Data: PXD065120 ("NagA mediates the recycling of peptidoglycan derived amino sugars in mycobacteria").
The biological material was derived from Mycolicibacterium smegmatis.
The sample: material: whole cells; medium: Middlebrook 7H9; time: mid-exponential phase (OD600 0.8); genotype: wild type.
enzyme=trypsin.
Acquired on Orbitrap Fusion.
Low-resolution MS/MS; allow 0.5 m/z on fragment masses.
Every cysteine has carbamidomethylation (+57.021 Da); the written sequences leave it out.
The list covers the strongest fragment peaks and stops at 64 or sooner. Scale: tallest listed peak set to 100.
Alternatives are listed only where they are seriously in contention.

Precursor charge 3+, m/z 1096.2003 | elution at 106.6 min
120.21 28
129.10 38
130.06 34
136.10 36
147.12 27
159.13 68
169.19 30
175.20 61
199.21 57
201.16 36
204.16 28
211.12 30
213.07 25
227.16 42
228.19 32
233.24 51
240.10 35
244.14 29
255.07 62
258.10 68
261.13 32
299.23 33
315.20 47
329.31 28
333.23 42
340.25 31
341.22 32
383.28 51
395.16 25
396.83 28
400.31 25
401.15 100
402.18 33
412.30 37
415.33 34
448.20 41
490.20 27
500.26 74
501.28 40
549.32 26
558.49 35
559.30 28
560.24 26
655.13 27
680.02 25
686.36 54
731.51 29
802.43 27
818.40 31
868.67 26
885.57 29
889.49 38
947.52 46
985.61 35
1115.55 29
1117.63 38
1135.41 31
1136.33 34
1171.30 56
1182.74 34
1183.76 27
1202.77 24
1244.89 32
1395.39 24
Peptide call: [+42.0106]-TEQVWNFAGIEGGASEIHGAVSTTAGLLDEGK (prob. 90%)
Theoretical neutral mass: 3285.5790 Da; Precursor mass error: +0.0 ppm; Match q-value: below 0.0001; Protein match: ESAT-6-like protein EsxA (esxA, A0QNJ6); Position in protein: 2-33; Protein's organism: Mycolicibacterium smegmatis
Peak identities:
120.21 28 imm(F)
129.10 38 y1-H2O
130.06 34 none
136.10 36 none
147.12 27 y1
159.13 68 imm(W)
169.19 30 none
175.20 61 none
199.21 57 none
201.16 36 none
204.16 28 y2
211.12 30 none
213.07 25 none
227.16 42 none
228.19 32 none
233.24 51 none
240.10 35 none
244.14 29 none
255.07 62 none
258.10 68 none
261.13 32 none
299.23 33 none
315.20 47 none
329.31 28 none
333.23 42 y3
340.25 31 none
341.22 32 none
383.28 51 none
395.16 25 none
396.83 28 none
400.31 25 none
401.15 100 b3
402.18 33 b3 13C
412.30 37 none
415.33 34 none
448.20 41 y4
490.20 27 none
500.26 74 b4
501.28 40 none
549.32 26 none
558.49 35 none
559.30 28 none
560.24 26 none
655.13 27 none
680.02 25 none
686.36 54 b5
731.51 29 y7
802.43 27 y8
818.40 31 none
868.67 26 none
885.57 29 y9-H2O
889.49 38 none
947.52 46 b7
985.61 35 y21++
1115.55 29 none
1117.63 38 none
1135.41 31 y24++
1136.33 34 none
1171.30 56 none
1182.74 34 none
1183.76 27 none
1202.77 24 none
1244.89 32 none
1395.39 24 none